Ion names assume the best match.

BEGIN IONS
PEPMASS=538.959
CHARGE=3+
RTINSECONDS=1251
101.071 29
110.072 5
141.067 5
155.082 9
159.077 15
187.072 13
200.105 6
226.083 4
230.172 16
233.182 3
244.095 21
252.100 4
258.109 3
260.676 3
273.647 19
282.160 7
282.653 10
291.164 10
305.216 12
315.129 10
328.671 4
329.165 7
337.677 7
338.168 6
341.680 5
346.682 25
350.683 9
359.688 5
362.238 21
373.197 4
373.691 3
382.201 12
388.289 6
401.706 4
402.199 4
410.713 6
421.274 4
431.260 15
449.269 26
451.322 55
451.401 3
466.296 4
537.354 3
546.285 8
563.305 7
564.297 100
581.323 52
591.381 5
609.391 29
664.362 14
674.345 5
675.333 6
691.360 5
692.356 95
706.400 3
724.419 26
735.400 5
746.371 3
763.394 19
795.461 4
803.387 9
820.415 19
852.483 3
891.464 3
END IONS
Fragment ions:
451.322	y1
609.391	y3
724.419	y4
795.461	y5
852.483	y6
362.238	b1
449.269	b2
564.297	b3
692.356	b4
763.394	b5
820.415	b6
260.676	y2-H2O++
591.381	y3-H2O
431.260	b2-H2O
546.285	b3-H2O
674.345	b4-H2O
675.333	b4-NH3
746.371	b5-NH3
803.387	b6-NH3
421.274	a2
664.362	a4
735.400	a5
141.067	internal-AS-H2O
159.077	internal-AS
187.072	internal-AD
200.105	internal-QA
244.095	internal-DQ
258.109	internal-ADA
315.129	internal-DQA
101.071	Q immonium
305.216	tag ion
Leading candidate: (tmtpro)-GSDQAGADASK(tmtpro) (99%)
Mods: a TMTpro tag on the N-terminus and a TMTpro tag on K11 | Bonds covered: 9 of 10 | Taxon: Mus musculus | Measured neutral mass: 1613.855 Da

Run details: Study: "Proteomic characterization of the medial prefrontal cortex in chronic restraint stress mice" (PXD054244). Sample: Mus musculus. Sample conditions: material: medial prefrontal cortex. The digesting enzyme was trypsin. Acquisition was done on Orbitrap Fusion Lumos.